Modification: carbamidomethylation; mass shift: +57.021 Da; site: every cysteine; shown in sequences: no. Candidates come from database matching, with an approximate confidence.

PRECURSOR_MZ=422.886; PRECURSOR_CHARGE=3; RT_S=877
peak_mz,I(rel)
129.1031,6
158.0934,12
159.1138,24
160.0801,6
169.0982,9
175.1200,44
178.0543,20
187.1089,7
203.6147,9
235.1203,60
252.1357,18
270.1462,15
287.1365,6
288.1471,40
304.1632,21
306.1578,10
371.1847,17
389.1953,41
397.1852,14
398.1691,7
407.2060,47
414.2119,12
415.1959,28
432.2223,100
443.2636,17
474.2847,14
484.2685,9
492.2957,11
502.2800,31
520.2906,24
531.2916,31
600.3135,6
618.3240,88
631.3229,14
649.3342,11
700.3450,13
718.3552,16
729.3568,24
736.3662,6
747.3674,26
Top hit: HPATIESVQER
Probability: 99%
Bonds covered: 9 of 10
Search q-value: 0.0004
Protein: Beta-ketoacyl-[acyl-carrier-protein] synthase III (fabH, Q1PYH3)
Protein positions: 210-220
Species: Kuenenia stuttgartiensis
Precursor neutral mass: 1265.636 Da
Order not fixed by the main ion series: H1-P2
Fragment annotation: y1-NH3 at 158.0934, internal SV-CO at 159.1138, internal PA at 169.0982, y1 at 175.1200, internal SV at 187.1089, b2 at 235.1203, internal PAT-H2O at 252.1357, internal PAT at 270.1462, y2-NH3 at 287.1365, b3-H2O at 288.1471, y2 at 304.1632, b3 at 306.1578, b4-H2O at 389.1953, b4 at 407.2060, y3-H2O at 414.2119, y3-NH3 at 415.1959, y3 at 432.2223, a5 at 492.2957, b5-H2O at 502.2800, b5 at 520.2906, y4 at 531.2916, y5-H2O at 600.3135, y5 at 618.3240, b6-H2O at 631.3229, b6 at 649.3342, b7-H2O at 718.3552, y6-H2O at 729.3568, b7 at 736.3662, y6 at 747.3674

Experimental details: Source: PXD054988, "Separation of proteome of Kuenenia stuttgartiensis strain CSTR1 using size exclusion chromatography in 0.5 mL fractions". The sample was obtained from Candidatus Kuenenia stuttgartensis. Recorded for this sample: run type: fraction series; strain: CSTR1; material: cell extract; extract: size exclusion fraction F18 (0.5 mL); fraction: F18. Digest: trypsin. Spectra from Orbitrap Fusion, fragmentation method HCD.